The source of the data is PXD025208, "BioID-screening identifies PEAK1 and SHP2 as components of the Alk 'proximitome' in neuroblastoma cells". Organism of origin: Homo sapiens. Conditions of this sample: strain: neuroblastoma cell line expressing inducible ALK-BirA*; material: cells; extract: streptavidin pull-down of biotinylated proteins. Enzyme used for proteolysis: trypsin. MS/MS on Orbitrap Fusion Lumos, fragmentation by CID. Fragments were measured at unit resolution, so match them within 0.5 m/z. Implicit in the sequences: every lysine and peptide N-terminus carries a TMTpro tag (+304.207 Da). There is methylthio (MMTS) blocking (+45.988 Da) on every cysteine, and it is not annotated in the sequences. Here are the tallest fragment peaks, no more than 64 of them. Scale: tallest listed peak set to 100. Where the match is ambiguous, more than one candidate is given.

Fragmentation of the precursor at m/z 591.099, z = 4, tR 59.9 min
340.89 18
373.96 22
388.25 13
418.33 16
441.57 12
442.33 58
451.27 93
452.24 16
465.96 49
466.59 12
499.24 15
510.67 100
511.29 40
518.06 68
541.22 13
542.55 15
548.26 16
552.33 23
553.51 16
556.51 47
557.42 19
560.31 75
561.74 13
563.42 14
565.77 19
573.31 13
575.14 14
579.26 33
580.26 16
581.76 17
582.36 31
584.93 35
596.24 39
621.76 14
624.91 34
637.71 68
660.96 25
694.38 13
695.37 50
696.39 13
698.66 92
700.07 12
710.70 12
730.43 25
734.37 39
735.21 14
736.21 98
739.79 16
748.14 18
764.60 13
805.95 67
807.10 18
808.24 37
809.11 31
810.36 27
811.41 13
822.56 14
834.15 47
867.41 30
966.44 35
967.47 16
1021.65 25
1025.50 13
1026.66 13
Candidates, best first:
1. GSFVN(+0.98)GVFEVHKK	98%
Mods: deamidation on N5
Calculated mass: 2360.3674 Da
Order taken from the database: G1-F3, V10-H11
Peak identities: y1 (451.27); y6++ (698.66); y4++ (560.31); y8+++ (518.06); y2++ (442.33); b4 (695.37); y6+++ (465.96); y9++ (834.15); b3 (596.24); b7 (966.44); y5++ (624.91); b6 (867.41); b5 (810.36); y7++ (748.14); b7 M+1 (967.47); b11++ (739.79); b8-H2O++ (548.26); y1 M+1 (452.24); b9++ (621.76); b4 M+1 (696.39); b5 M+1 (811.41)